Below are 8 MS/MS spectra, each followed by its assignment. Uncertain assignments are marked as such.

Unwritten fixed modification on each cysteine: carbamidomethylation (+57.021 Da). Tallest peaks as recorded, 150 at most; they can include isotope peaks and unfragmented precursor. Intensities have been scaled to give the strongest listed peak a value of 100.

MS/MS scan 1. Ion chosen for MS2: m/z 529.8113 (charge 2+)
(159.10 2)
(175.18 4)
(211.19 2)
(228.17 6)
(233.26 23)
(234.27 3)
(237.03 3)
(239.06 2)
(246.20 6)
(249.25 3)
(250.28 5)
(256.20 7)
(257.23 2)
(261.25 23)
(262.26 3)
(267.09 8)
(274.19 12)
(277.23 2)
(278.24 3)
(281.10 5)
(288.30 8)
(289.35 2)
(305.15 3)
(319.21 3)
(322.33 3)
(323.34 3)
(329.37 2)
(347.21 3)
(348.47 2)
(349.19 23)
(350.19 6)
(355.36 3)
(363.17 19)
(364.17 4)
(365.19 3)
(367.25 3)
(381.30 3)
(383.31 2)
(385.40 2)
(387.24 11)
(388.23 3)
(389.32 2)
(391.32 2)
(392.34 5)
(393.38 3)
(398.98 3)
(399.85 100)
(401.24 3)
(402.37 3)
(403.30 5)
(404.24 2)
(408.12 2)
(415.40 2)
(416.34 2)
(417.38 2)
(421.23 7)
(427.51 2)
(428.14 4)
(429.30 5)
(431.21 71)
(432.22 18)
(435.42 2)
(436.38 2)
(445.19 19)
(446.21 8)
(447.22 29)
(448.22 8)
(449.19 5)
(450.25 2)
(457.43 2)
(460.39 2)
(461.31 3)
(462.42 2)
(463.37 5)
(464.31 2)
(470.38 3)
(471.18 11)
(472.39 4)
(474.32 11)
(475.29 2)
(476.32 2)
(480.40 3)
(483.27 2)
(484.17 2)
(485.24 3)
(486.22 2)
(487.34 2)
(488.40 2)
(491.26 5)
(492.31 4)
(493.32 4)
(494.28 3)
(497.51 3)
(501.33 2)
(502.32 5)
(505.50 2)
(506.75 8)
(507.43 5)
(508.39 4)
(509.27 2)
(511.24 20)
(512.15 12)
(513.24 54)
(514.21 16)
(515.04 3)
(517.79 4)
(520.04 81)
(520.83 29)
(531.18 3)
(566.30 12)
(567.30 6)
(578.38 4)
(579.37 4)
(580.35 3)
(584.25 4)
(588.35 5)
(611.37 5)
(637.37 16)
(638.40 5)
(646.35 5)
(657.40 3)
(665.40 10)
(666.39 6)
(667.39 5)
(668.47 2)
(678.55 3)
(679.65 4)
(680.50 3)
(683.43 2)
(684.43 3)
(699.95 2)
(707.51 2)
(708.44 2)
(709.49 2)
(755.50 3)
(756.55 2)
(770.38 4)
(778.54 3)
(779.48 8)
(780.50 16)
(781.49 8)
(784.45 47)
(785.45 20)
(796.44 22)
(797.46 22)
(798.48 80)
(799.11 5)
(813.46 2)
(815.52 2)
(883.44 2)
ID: unknown

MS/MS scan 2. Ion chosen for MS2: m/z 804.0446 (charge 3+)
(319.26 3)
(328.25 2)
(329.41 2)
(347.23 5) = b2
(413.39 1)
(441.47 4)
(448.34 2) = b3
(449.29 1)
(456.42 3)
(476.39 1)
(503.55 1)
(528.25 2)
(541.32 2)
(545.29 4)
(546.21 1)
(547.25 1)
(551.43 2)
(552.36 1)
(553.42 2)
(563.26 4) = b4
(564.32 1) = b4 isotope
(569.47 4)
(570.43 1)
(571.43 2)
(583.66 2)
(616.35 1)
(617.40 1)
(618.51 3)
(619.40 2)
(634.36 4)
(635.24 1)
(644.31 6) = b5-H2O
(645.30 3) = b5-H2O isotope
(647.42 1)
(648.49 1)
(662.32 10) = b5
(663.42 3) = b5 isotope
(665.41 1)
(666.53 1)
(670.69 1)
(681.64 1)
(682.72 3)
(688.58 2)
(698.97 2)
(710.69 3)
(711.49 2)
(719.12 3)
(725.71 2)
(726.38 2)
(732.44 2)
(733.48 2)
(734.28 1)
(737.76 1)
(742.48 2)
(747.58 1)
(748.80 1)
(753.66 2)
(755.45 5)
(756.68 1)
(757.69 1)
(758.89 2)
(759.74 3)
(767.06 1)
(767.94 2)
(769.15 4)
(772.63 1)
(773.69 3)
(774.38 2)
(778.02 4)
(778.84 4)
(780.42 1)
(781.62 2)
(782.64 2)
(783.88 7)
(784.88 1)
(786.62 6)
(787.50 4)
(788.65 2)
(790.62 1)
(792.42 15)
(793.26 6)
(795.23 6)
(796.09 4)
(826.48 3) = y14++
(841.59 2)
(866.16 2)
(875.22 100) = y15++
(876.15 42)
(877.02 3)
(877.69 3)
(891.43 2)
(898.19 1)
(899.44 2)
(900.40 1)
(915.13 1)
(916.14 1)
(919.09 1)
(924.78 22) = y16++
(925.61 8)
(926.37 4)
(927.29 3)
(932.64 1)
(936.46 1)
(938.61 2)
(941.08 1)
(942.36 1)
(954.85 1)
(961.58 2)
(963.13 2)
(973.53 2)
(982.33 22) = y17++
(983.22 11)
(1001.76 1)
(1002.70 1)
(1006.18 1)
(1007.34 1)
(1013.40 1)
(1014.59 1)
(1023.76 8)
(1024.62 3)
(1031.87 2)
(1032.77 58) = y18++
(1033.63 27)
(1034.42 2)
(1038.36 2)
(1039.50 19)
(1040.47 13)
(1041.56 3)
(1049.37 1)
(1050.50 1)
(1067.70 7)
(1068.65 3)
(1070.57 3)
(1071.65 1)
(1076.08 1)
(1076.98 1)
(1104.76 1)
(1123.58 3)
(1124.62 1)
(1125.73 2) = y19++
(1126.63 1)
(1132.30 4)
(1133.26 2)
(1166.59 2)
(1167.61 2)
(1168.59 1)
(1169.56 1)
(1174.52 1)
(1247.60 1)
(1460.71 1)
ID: CWTDVPSDRPTFSEITEEIK
Probability correct: 0.95
Elemental formula: C105H160N26O37S
Bonds covered: 6 of 19

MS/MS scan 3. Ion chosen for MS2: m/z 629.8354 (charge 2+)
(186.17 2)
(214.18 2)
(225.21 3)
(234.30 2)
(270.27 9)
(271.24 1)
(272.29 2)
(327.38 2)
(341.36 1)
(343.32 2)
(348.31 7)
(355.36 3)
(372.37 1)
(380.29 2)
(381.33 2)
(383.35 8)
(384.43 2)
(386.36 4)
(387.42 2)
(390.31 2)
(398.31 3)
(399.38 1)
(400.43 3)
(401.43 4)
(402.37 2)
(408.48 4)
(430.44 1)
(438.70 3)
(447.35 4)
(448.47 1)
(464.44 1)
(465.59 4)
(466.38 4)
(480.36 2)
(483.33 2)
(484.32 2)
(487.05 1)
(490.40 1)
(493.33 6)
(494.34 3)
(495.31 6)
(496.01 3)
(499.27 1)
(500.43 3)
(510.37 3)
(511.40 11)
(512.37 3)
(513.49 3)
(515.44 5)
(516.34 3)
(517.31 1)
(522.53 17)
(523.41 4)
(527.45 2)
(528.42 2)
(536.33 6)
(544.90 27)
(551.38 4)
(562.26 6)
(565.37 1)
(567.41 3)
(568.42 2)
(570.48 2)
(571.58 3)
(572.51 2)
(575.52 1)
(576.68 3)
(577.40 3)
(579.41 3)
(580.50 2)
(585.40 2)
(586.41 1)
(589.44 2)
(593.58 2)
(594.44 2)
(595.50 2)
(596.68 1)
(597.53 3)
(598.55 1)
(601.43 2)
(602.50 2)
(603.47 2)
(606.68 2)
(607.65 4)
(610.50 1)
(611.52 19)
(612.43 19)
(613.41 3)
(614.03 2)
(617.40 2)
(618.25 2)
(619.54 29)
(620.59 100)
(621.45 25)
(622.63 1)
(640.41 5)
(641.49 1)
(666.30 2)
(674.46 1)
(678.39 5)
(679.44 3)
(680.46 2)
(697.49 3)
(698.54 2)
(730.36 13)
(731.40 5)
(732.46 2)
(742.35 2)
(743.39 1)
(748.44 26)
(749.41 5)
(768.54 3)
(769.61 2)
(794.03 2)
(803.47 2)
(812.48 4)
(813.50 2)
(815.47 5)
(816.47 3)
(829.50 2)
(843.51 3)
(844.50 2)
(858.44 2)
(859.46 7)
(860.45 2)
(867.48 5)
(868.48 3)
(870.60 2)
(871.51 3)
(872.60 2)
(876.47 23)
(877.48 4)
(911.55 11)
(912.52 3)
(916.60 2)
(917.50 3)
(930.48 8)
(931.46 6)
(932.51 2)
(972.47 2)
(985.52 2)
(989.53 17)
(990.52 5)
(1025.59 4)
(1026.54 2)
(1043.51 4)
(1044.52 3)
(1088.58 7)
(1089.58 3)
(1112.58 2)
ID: no peptide assigned

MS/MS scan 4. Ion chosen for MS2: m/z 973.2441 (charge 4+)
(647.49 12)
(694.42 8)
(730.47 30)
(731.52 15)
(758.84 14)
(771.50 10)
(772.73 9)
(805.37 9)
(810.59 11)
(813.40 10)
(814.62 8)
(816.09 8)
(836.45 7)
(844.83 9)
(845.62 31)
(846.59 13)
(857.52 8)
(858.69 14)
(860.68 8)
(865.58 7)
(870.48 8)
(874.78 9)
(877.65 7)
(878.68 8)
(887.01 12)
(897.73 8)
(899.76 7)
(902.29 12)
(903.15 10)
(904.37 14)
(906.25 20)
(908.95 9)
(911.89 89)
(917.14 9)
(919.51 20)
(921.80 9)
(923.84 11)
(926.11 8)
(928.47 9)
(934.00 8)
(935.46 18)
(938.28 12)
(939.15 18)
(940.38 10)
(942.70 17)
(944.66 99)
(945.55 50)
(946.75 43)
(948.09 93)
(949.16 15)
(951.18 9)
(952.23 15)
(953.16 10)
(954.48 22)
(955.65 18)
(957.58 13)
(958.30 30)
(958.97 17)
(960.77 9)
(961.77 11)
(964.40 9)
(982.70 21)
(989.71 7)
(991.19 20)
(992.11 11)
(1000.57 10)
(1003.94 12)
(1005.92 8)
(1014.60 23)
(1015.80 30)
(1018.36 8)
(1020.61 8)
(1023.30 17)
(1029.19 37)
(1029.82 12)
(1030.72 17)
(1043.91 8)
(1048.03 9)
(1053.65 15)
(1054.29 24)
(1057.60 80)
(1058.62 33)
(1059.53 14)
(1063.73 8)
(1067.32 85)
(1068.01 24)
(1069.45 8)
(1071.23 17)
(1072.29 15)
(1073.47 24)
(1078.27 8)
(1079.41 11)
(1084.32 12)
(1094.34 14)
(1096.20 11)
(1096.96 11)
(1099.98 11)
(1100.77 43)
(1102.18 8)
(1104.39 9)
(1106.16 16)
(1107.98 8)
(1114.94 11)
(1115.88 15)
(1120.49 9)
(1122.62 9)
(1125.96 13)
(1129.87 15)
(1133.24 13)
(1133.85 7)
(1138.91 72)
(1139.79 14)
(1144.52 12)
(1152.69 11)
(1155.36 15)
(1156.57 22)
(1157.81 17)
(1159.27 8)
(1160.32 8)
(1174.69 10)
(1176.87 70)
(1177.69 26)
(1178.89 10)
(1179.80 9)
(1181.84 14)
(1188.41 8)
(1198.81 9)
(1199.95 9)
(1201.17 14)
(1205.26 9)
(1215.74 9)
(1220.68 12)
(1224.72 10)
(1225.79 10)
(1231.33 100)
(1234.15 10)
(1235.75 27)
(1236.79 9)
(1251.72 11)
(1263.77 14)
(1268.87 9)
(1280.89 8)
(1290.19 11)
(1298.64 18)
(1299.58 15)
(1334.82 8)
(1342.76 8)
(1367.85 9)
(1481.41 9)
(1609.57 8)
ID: unknown

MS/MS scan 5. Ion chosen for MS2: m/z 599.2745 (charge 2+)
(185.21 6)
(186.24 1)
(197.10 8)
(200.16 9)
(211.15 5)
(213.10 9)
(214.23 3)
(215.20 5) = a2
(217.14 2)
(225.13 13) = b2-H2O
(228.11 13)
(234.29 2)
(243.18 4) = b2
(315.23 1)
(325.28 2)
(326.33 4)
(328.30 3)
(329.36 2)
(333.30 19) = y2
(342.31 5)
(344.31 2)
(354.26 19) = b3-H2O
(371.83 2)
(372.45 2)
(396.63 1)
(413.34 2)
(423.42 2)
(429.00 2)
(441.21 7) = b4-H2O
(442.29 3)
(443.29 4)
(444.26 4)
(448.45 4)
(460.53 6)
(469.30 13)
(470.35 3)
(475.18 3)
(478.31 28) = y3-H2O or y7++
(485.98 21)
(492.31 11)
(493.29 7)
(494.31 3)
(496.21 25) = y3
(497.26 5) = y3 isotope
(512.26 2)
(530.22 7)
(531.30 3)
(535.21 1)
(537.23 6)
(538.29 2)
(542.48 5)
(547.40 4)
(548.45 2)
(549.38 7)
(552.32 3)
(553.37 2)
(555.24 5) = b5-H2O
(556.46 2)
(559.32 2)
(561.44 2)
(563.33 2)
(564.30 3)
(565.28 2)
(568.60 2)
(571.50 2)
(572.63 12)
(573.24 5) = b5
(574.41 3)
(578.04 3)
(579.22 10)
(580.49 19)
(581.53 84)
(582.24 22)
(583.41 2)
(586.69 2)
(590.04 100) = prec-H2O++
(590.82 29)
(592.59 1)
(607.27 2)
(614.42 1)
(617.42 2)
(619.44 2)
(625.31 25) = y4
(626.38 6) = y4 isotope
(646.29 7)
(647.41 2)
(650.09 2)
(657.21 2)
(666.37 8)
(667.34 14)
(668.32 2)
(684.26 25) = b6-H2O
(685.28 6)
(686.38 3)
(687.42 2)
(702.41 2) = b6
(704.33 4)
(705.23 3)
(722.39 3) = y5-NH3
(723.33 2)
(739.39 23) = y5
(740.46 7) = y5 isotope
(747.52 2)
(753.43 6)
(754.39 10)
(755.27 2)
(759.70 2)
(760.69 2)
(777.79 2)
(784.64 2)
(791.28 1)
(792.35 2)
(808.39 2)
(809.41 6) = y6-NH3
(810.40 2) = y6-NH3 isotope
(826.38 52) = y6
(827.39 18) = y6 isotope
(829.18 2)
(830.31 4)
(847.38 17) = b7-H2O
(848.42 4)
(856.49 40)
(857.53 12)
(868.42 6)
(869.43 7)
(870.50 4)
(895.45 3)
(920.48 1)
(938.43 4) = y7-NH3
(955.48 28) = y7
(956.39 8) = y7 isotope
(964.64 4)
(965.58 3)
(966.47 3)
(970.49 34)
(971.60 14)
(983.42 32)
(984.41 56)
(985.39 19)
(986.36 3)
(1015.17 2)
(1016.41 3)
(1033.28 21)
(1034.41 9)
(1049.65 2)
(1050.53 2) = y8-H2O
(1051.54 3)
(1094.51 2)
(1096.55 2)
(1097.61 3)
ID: EIESNEYWK
Probability correct: 0.90
Elemental formula: C54H76N12O19
Bonds covered: 6 of 8

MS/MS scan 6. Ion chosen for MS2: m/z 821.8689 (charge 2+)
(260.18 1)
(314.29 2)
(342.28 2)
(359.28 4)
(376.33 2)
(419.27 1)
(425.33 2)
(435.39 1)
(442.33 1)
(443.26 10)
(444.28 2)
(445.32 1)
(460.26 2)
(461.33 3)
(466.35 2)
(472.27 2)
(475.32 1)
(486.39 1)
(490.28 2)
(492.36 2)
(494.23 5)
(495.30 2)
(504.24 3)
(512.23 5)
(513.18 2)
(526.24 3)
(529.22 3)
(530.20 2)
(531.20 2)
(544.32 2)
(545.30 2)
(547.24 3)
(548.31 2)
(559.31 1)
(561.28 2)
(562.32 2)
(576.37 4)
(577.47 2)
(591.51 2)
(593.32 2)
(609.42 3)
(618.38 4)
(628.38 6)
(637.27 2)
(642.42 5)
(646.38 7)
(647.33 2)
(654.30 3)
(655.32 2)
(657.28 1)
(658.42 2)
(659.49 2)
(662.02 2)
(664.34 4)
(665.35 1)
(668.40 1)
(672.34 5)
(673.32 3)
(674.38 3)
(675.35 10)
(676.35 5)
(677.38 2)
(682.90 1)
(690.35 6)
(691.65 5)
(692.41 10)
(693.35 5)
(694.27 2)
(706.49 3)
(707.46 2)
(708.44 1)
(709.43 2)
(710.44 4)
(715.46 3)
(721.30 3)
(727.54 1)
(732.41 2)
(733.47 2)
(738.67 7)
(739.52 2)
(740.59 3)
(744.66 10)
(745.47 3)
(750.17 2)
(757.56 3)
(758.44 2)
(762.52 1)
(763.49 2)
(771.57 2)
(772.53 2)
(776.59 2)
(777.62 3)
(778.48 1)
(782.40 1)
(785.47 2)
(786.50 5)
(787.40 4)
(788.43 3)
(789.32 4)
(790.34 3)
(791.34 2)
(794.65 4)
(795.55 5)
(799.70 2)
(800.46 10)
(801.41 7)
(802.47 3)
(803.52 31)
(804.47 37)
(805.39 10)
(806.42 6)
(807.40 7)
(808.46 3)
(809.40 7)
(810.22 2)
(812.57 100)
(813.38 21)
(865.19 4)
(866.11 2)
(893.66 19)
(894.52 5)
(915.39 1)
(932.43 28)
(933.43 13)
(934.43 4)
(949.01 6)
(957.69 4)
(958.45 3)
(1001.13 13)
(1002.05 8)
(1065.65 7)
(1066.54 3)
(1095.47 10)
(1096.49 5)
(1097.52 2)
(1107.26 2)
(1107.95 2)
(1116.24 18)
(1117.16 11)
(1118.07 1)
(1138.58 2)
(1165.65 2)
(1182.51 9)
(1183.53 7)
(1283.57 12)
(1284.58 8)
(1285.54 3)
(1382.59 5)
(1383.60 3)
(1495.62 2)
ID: not identified

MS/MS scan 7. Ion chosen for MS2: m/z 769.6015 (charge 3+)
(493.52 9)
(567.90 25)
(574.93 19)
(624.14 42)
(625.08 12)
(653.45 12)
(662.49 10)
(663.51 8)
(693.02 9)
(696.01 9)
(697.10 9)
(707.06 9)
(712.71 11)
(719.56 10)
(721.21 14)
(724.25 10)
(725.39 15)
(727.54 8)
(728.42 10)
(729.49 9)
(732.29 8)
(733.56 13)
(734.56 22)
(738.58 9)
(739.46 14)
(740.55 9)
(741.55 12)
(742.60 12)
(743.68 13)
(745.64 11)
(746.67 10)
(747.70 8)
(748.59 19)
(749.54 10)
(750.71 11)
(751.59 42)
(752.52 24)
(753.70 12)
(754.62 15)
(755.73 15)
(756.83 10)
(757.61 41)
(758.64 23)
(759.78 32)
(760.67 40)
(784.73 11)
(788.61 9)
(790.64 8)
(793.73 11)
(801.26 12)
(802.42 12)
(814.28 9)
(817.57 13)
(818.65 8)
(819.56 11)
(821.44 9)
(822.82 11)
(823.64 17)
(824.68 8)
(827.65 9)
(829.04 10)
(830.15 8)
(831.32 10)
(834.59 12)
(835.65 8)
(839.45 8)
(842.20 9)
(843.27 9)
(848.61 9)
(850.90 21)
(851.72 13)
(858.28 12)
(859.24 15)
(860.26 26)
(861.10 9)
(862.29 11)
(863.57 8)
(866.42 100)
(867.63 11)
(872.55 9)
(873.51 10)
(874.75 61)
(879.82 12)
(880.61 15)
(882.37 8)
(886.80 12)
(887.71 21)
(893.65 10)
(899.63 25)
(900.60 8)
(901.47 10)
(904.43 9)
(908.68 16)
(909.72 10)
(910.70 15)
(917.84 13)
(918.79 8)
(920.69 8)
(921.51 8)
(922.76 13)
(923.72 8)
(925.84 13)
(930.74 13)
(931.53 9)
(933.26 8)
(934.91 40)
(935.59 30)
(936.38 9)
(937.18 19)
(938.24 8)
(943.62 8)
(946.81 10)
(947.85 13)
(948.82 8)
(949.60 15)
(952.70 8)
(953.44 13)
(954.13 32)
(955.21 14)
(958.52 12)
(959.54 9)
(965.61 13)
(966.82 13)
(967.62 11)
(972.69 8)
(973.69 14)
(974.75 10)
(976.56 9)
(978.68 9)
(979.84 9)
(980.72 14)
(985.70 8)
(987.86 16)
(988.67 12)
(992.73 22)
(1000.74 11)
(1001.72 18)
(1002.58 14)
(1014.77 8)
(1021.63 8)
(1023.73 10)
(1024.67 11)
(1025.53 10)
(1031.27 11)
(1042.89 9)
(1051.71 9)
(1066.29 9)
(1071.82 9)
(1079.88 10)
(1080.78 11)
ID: none found

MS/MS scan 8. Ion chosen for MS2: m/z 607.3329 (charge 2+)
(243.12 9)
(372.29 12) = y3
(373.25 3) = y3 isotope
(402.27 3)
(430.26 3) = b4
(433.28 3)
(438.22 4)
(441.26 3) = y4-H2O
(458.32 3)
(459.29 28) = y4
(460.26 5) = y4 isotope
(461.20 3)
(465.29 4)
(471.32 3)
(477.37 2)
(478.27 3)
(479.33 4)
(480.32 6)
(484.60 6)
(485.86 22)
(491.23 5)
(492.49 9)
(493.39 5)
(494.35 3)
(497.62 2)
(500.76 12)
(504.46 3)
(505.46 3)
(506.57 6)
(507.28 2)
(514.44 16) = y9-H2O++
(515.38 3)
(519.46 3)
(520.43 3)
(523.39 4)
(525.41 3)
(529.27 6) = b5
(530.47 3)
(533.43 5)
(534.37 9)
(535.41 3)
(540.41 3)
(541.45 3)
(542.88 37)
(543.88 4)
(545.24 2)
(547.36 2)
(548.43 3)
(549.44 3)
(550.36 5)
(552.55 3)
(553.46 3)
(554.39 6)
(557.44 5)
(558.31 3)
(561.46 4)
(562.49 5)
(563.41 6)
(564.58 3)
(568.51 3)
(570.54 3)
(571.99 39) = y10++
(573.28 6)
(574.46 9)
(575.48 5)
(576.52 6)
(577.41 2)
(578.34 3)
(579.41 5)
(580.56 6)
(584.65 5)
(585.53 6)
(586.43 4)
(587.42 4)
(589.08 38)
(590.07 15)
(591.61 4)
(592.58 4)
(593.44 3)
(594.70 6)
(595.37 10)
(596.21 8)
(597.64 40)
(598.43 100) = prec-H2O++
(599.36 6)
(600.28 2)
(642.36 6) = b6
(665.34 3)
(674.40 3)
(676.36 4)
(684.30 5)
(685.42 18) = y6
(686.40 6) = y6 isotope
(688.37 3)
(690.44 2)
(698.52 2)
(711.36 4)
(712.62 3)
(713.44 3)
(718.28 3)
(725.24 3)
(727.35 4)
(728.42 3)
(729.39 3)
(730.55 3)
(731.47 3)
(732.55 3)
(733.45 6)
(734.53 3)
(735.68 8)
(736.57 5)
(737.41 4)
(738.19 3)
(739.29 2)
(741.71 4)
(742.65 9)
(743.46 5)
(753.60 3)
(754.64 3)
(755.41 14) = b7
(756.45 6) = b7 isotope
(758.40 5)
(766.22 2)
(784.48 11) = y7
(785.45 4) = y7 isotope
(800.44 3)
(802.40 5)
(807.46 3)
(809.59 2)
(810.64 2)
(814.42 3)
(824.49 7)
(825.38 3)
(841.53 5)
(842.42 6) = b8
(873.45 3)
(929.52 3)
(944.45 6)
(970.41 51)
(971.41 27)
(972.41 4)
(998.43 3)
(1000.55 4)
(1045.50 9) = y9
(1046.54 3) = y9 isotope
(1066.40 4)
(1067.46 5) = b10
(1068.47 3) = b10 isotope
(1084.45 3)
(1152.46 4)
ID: APTCVLLSPQK
Probability correct: 0.98
Elemental formula: C53H92N14O16S
Bonds covered: 8 of 10

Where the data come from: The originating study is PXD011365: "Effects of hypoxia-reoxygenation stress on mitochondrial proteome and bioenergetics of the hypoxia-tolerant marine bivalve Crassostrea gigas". Organism: Magallana gigas. Enzymatic digestion was performed using trypsin. The fragment scans are low resolution (about ±0.5 m/z).